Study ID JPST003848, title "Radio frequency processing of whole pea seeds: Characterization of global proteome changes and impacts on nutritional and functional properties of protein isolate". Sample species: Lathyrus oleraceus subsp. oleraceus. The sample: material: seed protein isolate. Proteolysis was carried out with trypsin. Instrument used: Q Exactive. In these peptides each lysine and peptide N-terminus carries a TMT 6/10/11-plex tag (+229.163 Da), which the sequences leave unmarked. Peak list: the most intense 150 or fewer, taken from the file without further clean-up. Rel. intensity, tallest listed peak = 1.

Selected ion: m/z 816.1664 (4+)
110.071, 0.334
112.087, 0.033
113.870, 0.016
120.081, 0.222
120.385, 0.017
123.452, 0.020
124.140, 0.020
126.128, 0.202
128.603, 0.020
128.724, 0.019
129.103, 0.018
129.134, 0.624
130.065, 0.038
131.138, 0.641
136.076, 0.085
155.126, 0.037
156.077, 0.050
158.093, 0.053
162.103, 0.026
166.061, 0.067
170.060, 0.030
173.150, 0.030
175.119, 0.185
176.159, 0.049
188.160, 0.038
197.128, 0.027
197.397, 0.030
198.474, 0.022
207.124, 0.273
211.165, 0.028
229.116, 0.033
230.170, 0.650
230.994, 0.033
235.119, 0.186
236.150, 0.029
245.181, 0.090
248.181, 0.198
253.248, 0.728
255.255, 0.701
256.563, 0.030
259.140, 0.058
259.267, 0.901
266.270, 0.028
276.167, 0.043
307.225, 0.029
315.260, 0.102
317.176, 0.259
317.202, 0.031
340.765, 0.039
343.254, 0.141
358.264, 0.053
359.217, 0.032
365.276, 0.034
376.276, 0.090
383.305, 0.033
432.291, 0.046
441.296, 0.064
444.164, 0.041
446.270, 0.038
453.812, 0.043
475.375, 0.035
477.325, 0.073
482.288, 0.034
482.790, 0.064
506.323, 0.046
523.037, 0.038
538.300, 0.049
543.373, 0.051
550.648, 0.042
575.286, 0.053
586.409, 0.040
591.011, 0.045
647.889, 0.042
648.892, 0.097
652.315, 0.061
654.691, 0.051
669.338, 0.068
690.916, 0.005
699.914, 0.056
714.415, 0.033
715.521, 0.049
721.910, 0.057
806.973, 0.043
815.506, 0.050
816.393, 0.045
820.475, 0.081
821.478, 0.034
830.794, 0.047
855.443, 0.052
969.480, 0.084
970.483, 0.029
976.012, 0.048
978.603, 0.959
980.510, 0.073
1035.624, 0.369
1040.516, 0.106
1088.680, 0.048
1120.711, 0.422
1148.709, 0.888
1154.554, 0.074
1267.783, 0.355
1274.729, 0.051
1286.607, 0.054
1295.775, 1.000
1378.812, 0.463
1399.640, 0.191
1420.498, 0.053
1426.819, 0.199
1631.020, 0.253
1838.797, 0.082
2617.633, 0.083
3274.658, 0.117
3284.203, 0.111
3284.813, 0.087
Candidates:
1. LYKDGIFM(ox)PHWNMNANSVMYVTR, probability 80%
2. LYKDGIFMPHWNM(ox)NANSVMYVTR, probability 20%
Same sequence; the site is what is uncertain.
Protein's organism: Pisum sativum
Peak annotations, assuming the first:
  110.071 immonium H
  112.087 immonium R-NH3
  120.081 immonium F
  126.128 reporter ion
  129.134 reporter ion
  131.138 reporter ion
  136.076 immonium Y
  158.093 y1-NH3
  175.119 y1
  230.170 tag ion
  259.140 y2-NH3
  276.167 y2
  315.260 a1
  343.254 b1
  432.291 b3^2
  538.300 y4
  652.315 y5-NH3
  669.338 y5
  721.910 b8^2
  855.443 y7
  969.480 y8
  970.483 y8+i
  978.603 b4
  980.510 b12-NH3^2
  1035.624 b5
  1040.516 y9
  1120.711 a6
  1148.709 b6
  1154.554 y10
  1267.783 a7
  1295.775 b7
  1378.812 b8-CH4SO
  1399.640 y12